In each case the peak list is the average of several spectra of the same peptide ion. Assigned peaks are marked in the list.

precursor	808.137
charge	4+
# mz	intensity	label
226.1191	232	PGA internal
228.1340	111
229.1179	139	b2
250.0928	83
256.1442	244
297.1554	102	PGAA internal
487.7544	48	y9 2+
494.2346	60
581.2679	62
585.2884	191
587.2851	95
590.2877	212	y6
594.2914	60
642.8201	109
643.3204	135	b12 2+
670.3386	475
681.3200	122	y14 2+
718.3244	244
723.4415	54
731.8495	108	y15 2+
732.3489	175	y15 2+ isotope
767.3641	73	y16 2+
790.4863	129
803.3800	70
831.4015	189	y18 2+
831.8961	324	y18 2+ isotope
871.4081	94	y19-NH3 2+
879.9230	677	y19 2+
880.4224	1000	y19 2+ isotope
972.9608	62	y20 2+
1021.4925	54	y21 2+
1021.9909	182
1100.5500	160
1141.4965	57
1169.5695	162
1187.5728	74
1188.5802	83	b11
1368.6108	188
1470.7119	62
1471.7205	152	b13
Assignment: VETHN[Deamidated]HPTAISPWPGAATGSGGEIRDEGATGR, probability 90%
Explained intensity: 58% | Protein match: Phosphoribosylformylglycinamidine synthase (purL, P15254) | Position in protein: 293-324 | Order not fixed by the main ion series: V1-E2, T3-S11, G15-A16, G19-E23, I24-D26, E27-R32

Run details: The sample is from Escherichia coli. Fragmentation was carried out by HCD.